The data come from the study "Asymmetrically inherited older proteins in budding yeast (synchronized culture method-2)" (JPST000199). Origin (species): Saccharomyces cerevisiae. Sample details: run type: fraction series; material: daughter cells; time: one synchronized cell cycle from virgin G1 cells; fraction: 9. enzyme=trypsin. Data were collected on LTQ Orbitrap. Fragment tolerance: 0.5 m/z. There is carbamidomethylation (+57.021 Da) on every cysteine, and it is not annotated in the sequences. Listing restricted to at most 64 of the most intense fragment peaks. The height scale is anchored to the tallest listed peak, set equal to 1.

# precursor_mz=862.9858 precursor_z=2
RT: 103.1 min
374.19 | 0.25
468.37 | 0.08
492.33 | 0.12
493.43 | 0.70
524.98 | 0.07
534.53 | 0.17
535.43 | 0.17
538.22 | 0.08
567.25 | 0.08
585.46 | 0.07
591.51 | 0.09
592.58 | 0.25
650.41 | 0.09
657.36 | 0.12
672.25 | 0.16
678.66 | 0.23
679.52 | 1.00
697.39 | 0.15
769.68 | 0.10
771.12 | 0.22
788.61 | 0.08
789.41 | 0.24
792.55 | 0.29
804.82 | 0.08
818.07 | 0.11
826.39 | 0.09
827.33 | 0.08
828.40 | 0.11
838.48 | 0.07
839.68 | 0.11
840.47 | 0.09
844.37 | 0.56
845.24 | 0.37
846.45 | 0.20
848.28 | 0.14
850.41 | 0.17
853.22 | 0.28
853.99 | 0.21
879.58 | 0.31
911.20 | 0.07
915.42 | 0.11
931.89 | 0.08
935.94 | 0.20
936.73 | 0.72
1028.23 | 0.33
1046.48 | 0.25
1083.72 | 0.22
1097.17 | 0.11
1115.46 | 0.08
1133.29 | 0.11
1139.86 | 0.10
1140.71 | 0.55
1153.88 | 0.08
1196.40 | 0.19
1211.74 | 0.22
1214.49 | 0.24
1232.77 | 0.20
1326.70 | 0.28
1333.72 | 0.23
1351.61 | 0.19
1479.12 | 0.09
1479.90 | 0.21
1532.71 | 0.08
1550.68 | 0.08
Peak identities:
493.43  y4
592.58  y5
679.52  y6
792.55  y7
879.58  y8
936.73  y9
1083.72  y10
1140.71  y11
1211.74  y12
1326.70  y13
585.46  b6
789.41  b8
1046.48  b11
1232.77  b13
828.40  b9-H2O
915.42  b10-H2O
Best candidate: VSIVDAGFGSISVLQAR(+6)
Chance of being right: 0.99
Other possibilities: nothing close
Mods: a heavy SILAC label on R17
Precursor error: +0.4 ppm
Bonds covered: 10 of 16
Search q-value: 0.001
Protein match: Pro-apoptotic serine protease NMA111 (NMA111, P53920)
Taxon: Saccharomyces cerevisiae
Measured neutral mass: 1723.957 Da
Order not fixed by the main ion series: V1-V4, L14-R17